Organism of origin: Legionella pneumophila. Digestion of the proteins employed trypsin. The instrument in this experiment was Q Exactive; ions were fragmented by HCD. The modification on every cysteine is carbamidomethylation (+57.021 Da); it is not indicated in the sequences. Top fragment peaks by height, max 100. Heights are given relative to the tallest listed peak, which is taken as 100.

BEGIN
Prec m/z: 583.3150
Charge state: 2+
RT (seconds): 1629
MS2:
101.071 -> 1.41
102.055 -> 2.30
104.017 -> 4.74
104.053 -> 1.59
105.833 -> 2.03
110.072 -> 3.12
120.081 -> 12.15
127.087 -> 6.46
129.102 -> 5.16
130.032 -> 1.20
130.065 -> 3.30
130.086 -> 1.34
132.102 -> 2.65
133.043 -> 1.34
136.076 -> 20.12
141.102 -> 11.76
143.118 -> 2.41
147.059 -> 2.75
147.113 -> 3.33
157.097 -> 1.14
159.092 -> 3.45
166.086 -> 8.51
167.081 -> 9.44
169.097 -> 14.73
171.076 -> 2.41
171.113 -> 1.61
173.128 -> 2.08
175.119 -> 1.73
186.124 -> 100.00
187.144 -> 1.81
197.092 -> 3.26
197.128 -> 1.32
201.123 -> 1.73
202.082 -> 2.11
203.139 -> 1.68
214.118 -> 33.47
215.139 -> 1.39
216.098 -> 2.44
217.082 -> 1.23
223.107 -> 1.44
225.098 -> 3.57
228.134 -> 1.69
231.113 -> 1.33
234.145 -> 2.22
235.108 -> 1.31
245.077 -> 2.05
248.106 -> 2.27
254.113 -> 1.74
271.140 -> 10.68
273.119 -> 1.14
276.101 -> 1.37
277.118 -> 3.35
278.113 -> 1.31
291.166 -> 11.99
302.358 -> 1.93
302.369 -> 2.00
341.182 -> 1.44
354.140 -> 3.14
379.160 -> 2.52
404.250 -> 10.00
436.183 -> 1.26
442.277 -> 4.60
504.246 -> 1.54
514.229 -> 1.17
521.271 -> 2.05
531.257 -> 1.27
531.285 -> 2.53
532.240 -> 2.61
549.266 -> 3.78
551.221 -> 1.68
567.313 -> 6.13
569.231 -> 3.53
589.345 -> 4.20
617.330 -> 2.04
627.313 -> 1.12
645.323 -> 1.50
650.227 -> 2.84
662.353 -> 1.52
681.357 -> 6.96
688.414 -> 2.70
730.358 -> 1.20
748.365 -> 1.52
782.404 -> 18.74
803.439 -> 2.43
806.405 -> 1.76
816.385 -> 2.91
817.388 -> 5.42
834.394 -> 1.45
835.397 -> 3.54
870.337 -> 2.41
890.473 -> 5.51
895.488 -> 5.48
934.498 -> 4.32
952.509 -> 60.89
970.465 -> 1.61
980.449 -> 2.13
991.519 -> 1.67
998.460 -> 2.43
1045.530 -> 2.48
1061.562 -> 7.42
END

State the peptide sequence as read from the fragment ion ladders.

Precursor record: m/z 583.3150 | charge 2+ | neutral mass 1164.615 Da.

Beginning at water plus a proton (19.018), read the y ions from the C-terminus:
y1 147.113: +128.095 = K
y2 234.145: +87.032 = S
y3 291.166: +57.021 = G
y4 404.250: +113.084 = L/I
y5 567.313: +163.063 = Y
y6 681.357: +114.044 = N
y7 782.404: +101.047 = T
y8 895.488: +113.084 = L/I
y9 952.509: +57.021 = G
Delta mass, final y ion to intact peptide (MH+): 213.11 = a gap (could be G + R, or N + V, in either order)

b series, N-terminal residue first, counted from a proton (1.007):
b2 214.118: +213.111 = a gap (could be G + R, or N + V, in either order)
b3 271.140: +57.022 = G

So far the sequence reads [gap 213.111]GLTNYLGSK, with masses in place of the unread parts. Any L could be I.

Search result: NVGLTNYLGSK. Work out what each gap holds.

Gap 213.111 -> NV (213.111)
Peptide mass: 1164.614 Da (calculated).

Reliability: 0.99
Assignments:
| m/z | ion |
|---|---|
| 129.102 | y1-18 |
| 130.086 | y1-17 |
| 136.076 | Y immonium |
| 143.118 | int GL-28 |
| 147.113 | y1 |
| 157.097 | int VG |
| 171.113 | int GL |
| 186.124 | a2 |
| 187.144 | int LT-28 |
| 197.092 | b2-17 |
| 197.128 | int LT-18 |
| 214.118 | b2 |
| 215.139 | int LT |
| 216.098 | int TN |
| 234.145 | y2 |
| 254.113 | b3-17 |
| 271.140 | b3 |
| 278.113 | int NY |
| 291.166 | y3 |
| 341.182 | y6^2 |
| 379.160 | int TNY |
| 404.250 | y4 |
| 567.313 | y5 |
| 681.357 | y6 |
| 782.404 | y7 |
| 895.488 | y8 |
| 934.498 | y9-18 |
| 952.509 | y9 |